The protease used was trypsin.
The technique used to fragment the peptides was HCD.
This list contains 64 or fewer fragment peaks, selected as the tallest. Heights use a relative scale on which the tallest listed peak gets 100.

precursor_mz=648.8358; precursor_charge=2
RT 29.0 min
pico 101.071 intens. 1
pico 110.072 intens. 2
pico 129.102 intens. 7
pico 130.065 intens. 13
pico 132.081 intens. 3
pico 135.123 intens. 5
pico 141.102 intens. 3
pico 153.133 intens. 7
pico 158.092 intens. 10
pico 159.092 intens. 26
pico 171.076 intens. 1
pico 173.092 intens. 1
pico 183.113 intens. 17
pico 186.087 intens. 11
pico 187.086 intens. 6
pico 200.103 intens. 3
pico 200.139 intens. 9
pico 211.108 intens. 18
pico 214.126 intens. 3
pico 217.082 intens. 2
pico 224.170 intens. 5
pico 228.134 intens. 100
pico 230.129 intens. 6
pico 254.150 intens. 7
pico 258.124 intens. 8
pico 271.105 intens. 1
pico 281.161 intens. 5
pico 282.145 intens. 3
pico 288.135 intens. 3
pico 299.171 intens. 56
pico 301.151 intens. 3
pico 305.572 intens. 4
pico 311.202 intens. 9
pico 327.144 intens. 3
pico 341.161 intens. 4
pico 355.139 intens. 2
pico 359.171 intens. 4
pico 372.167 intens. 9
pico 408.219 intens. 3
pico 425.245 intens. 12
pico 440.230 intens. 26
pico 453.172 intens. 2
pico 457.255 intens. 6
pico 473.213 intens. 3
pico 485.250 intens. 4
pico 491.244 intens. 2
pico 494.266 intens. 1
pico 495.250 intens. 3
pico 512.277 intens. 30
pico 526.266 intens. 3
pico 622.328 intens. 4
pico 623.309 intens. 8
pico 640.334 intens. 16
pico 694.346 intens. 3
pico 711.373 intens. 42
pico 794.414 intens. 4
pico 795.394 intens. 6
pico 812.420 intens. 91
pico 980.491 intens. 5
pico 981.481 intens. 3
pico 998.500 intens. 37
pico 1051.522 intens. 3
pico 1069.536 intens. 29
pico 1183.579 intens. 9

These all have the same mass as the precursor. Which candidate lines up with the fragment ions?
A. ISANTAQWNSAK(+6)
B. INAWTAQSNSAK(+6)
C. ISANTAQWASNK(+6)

The answer is B.

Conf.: 99%
Annotated peaks:
101.071  imm. Q
135.123  y1-H2O
153.133  y1
158.092  NA-CO internal
159.092  imm. W
173.092  TA internal
186.087  NA internal
200.103  AQ internal
200.139  a2
211.108  b2-NH3
224.170  y2
228.134  b2
230.129  AW-CO internal
258.124  AW internal
281.161  b3-H2O
282.145  b3-NH3
288.135  WT internal
299.171  b3
301.151  TAQ internal
311.202  y3
341.161  AWT-H2O internal
359.171  AWT internal
372.167  NAW internal
408.219  y4-NH3
425.245  y4
457.255  a4
473.213  NAWT internal
485.250  b4
491.244  y9-NH3++
494.266  y5-H2O
495.250  y5-NH3
512.277  y5
526.266  y10-H2O++
622.328  y6-H2O
623.309  y6-NH3
640.334  y6
694.346  y7-NH3
711.373  y7
794.414  y8-H2O
795.394  y8-NH3
812.420  y8
980.491  y9-H2O
981.481  y9-NH3
998.500  y9
1051.522  y10-H2O
1069.536  y10
1183.579  y11